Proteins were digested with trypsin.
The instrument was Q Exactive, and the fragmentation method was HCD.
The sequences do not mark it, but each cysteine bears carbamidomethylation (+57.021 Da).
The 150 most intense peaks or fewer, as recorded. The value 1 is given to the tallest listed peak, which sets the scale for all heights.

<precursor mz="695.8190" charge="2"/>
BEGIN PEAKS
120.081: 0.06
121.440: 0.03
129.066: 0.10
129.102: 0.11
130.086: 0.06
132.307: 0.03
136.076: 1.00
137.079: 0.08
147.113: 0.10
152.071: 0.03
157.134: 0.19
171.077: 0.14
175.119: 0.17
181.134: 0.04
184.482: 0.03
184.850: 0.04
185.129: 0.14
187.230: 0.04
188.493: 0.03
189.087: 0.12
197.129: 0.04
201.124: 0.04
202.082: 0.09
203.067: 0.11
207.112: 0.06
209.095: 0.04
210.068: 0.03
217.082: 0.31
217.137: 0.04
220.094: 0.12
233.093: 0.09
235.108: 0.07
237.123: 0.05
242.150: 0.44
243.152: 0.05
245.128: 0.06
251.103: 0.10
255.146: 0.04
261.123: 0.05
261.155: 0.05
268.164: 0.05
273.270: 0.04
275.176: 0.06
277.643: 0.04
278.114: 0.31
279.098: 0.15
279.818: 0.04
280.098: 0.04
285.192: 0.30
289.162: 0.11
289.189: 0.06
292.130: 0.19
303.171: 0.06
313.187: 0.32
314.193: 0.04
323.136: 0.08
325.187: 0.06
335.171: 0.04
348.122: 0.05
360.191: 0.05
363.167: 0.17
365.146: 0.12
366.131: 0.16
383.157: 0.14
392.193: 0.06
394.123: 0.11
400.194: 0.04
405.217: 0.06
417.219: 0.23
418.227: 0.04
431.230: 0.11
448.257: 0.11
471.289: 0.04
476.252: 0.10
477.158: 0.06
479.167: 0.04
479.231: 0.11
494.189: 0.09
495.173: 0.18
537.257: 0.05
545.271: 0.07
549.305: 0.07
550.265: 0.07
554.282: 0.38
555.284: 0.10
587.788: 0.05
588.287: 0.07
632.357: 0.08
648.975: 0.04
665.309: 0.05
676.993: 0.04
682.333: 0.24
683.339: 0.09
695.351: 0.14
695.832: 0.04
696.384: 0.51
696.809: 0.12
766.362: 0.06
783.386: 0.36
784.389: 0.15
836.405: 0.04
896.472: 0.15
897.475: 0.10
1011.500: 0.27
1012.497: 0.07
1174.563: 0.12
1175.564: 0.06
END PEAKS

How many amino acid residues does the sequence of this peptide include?
It has 11 residues.

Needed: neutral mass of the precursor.
In daltons, 1389.623, from (m/z − 1.00728) × 2.

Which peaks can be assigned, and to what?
{"136.08": "imm Y", "554.28": "y4", "783.39": "y6", "217.08": "b2", "1011.50": "y8", "682.33": "y5", "417.22": "y3", "495.17": "b4", "175.12": "y1", "896.47": "y7", "784.39": "y6 M+1", "189.09": "a2", "1174.56": "y9", "289.16": "y2", "394.12": "internal DYD", "897.48": "y7 M+1", "555.28": "y4 M+1", "683.34": "y5 M+1", "137.08": "imm Y M+1", "588.29": "y9++ M+1", "1012.50": "y8 M+1", "766.36": "y6-NH3", "1175.56": "y9 M+1", "392.19": "y6++", "477.16": "b4-H2O", "665.31": "y5-NH3", "587.79": "y9++", "537.26": "y4-NH3", "400.19": "y3-NH3"}

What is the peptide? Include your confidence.
TDYDLTQHQNR
Est. probability: 99%

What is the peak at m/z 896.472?
m/z 896.472: y7, the last 7 residues (LTQHQNR), charge 1+.

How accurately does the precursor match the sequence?
Error in ppm: -2.8 (calculated m/z 695.8209).